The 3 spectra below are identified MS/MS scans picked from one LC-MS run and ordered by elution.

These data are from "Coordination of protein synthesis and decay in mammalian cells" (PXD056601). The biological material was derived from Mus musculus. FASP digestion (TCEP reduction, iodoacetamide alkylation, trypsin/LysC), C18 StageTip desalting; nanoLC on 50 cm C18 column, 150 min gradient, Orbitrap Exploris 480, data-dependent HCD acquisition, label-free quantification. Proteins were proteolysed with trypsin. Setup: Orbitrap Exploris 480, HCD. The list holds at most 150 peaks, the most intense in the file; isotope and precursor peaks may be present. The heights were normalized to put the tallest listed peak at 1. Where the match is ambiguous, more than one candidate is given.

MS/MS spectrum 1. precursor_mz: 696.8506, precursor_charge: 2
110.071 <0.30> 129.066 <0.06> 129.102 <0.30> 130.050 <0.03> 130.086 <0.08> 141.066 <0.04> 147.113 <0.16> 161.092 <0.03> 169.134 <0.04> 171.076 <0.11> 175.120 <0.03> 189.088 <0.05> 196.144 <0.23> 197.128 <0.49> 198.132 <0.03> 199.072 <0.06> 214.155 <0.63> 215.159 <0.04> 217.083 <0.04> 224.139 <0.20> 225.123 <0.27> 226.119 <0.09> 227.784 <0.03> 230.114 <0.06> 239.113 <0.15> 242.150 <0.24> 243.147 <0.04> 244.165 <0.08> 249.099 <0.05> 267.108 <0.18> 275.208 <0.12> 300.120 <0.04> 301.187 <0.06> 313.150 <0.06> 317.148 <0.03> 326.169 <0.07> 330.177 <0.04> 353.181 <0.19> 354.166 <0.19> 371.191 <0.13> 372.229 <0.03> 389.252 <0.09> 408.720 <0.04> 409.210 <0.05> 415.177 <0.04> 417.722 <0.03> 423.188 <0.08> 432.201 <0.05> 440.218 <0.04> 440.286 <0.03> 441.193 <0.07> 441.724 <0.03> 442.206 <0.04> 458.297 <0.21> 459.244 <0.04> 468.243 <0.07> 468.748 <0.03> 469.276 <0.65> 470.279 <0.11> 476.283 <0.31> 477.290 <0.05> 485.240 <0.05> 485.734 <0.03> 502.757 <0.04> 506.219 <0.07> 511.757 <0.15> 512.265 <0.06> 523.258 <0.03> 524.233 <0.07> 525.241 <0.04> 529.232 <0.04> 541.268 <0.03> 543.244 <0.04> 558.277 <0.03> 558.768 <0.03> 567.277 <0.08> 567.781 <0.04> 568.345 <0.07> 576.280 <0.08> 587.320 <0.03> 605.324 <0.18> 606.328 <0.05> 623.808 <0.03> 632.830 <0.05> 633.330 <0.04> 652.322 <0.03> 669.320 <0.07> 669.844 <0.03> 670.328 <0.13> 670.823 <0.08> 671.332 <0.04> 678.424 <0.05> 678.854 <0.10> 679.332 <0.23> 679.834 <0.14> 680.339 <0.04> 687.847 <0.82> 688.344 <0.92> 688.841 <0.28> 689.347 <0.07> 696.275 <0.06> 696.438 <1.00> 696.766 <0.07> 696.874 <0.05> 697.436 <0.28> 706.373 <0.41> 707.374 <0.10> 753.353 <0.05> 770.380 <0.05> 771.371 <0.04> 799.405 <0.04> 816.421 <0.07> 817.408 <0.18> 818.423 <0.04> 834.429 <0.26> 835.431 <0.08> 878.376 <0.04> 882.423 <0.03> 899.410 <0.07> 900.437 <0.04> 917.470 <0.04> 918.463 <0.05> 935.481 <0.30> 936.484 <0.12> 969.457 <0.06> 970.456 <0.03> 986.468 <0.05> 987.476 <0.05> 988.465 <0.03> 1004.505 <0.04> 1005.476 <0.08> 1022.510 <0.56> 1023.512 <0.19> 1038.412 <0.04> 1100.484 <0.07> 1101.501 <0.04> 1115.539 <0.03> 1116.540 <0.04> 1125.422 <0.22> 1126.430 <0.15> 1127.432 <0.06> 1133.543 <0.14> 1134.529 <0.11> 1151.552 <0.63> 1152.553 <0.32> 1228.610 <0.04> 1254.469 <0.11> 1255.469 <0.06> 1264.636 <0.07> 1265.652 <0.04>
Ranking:
- QLESTQTESNKK 0.99
Mods: none; Theoretical neutral mass: 1391.6892 Da; Precursor mass error: -1.9 ppm; Cleavages seen: 11 of 11; Protein's organism: Mus musculus
Annotation: y1 at 147.113 | y2 at 275.208 | y3 at 389.252 | y4 at 476.283 | y5 at 605.324 | y6 at 706.373 | y7 at 834.429 | y7²⁺ at 417.722 | y8 at 935.481 | y8²⁺ at 468.243 | y9 at 1022.510 | y9²⁺ at 511.757 | y10 at 1151.552 | y10²⁺ at 576.280 | y11 at 1264.636 | b2 at 242.150 | b3 at 371.191 | y1-H2O at 129.102 | y1-NH3 at 130.086 | y5-H2O at 587.320 | y7-H2O at 816.421 | y7-NH3 at 817.408 | y7-NH3²⁺ at 409.210 | y8-H2O at 917.470 | y9-H2O at 1004.505 | y9-NH3 at 1005.476 | y9-H2O²⁺ at 502.757 | y10-H2O at 1133.543 | y10-NH3 at 1134.529 | y10-H2O²⁺ at 567.277 | b2-H2O at 224.139 | b2-NH3 at 225.123 | b3-H2O at 353.181 | b3-NH3 at 354.166 | b4-H2O at 440.218 | b4-NH3 at 441.193 | b6-H2O at 669.320 | b8-H2O at 899.410 | b10-H2O at 1100.484 | a2 at 214.155 | parent-H2O²⁺ at 687.847 | parent-NH3²⁺ at 688.344 | internal ST-CO at 161.092 | internal ST-H2O at 171.076 | internal ST at 189.088 | internal ES-H2O at 199.072 | internal ES at 217.083 | internal TQ at 230.114 | internal NK at 243.147 | internal STQ at 317.148 | internal SNK at 330.177 | a2 isotope at 215.159 | y8²⁺ isotope at 468.748 | y4 isotope at 477.290 | y10-H2O²⁺ isotope at 567.781 | y5 isotope at 606.328 | parent-NH3²⁺ isotope at 688.841 | parent-NH3²⁺ 2nd isotope at 689.347 | y6 isotope at 707.374 | y7 isotope at 835.431 | y8 isotope at 936.484 | y9 isotope at 1023.512 | y10 isotope at 1152.553

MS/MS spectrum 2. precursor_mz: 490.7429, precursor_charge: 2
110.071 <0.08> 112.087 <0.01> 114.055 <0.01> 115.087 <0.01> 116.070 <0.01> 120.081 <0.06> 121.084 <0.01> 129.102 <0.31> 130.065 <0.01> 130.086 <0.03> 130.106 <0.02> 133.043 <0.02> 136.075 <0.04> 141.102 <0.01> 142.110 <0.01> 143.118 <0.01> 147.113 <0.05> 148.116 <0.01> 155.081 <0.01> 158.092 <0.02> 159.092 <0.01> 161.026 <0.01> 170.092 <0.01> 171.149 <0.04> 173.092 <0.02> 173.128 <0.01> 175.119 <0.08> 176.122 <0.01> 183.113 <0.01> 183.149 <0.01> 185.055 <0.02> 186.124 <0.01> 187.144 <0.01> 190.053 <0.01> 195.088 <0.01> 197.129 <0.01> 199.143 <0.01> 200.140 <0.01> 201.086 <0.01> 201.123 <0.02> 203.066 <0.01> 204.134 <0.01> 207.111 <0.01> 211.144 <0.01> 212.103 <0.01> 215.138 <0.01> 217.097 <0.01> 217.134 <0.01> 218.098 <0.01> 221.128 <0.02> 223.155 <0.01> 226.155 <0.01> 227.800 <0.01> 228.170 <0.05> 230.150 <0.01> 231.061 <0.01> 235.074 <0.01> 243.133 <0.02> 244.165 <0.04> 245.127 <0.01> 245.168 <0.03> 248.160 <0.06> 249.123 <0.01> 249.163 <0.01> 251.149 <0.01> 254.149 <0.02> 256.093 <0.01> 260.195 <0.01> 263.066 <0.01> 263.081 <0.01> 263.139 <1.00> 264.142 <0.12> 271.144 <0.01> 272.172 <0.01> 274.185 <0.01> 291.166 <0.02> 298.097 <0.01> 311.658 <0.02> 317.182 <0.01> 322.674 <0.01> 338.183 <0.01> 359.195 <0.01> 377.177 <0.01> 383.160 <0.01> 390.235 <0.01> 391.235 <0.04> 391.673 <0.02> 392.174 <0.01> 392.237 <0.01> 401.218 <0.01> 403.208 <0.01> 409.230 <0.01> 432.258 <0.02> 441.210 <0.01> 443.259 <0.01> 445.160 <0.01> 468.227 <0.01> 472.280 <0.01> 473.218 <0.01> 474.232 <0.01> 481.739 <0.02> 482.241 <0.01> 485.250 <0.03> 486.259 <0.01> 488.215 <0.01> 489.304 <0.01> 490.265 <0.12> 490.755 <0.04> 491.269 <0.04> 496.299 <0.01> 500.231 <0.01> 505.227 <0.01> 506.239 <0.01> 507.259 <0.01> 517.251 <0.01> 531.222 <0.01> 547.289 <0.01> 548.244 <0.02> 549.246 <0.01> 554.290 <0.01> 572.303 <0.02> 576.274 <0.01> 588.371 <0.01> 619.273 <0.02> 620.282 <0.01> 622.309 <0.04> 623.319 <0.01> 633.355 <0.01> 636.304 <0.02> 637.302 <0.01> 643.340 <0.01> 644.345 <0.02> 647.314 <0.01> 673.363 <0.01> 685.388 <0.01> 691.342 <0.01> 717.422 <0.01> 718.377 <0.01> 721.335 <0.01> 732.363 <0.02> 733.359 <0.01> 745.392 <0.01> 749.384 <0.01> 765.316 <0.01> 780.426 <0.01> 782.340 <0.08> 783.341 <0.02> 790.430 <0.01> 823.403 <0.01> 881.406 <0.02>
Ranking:
- VVC[Carbamidomethyl]HFYR 0.99
Mods: carbamidomethylation on C3; Theoretical neutral mass: 979.4698 Da; Precursor mass error: +1.5 ppm; Cleavages seen: 6 of 6; Protein's organism: Mus musculus
Annotation: y1 at 175.119 | y2 at 338.183 | y3 at 485.250 | y4 at 622.309 | y4²⁺ at 311.658 | y5 at 782.340 | y5²⁺ at 391.673 | y6 at 881.406 | y6²⁺ at 441.210 | b2 at 199.143 | y1-NH3 at 158.092 | y3-NH3 at 468.227 | y5-NH3 at 765.316 | y5-NH3²⁺ at 383.160 | a2 at 171.149 | parent-H2O²⁺ at 481.739 | H immonium at 110.071 | R-NH3 immonium at 112.087 | F immonium at 120.081 | C(cam) immonium at 133.043 | Y immonium at 136.075 | F immonium isotope at 121.084 | y1 isotope at 176.122 | y5²⁺ isotope at 392.174 | parent-H2O²⁺ isotope at 482.241 | y5 isotope at 783.341

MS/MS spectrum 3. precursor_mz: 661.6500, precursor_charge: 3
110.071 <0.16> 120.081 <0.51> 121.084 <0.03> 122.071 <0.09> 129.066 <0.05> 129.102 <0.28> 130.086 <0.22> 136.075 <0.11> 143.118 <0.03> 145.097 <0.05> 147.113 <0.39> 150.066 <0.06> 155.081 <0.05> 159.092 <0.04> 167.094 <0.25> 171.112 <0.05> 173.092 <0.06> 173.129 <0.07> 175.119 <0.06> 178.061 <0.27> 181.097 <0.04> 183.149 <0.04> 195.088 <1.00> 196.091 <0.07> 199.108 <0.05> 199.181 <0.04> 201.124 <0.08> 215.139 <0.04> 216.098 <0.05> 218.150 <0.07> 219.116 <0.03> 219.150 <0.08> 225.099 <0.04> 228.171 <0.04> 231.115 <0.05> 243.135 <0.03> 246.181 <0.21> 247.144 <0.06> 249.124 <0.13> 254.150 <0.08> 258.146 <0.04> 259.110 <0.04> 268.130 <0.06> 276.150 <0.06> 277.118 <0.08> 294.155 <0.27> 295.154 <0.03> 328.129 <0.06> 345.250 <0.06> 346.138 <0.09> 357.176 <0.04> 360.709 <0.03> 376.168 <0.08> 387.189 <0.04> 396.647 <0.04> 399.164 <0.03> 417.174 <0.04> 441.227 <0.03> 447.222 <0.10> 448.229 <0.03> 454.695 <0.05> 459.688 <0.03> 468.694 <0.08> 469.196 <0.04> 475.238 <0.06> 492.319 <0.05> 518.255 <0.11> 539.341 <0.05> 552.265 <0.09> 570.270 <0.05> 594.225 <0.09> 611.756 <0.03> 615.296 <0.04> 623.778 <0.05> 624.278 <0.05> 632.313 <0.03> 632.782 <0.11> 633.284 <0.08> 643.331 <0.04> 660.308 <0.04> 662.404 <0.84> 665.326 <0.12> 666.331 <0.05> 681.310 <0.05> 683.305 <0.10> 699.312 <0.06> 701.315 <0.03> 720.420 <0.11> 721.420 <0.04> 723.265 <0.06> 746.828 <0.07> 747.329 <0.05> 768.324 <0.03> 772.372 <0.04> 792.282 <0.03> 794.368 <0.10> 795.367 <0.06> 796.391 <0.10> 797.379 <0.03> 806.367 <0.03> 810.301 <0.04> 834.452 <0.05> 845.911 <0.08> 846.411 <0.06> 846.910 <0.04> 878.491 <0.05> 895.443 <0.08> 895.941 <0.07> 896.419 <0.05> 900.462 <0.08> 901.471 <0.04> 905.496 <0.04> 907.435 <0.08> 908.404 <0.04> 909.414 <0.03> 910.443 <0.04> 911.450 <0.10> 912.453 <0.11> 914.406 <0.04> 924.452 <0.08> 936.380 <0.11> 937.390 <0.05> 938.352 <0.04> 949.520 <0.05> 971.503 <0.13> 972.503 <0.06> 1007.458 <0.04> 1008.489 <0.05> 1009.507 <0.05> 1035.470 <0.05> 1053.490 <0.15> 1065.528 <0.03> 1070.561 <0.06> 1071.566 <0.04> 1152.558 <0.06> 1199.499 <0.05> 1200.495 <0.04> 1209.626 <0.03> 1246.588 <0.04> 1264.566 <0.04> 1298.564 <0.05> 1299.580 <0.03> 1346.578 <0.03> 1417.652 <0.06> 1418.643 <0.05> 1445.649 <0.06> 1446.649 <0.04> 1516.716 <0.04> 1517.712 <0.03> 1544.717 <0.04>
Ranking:
- EFSAPSTPTGTLEFAGGDAK 0.99
Mods: none; Theoretical neutral mass: 1981.9269 Da; Precursor mass error: +0.6 ppm; Cleavages seen: 12 of 19; Protein's organism: Mus musculus
Annotation: y1 at 147.113 | y2 at 218.150 | y3²⁺ at 167.094 | y5 at 447.222 | y6 at 518.255 | y7 at 665.326 | y8 at 794.368 | y9 at 907.435 | y10 at 1008.489 | y11 at 1065.528 | y13²⁺ at 632.313 | b2 at 277.118 | y1-H2O at 129.102 | y1-NH3 at 130.086 | y2-NH3 at 201.124 | y13-NH3 at 1246.588 | b2-H2O at 259.110 | b3-H2O at 346.138 | b4-H2O at 417.174 | a2 at 249.124 | internal APST at 357.176 | internal STPT at 387.189 | F immonium at 120.081 | F immonium isotope at 121.084 | y5 isotope at 448.229 | y7 isotope at 666.331 | y8 isotope at 795.367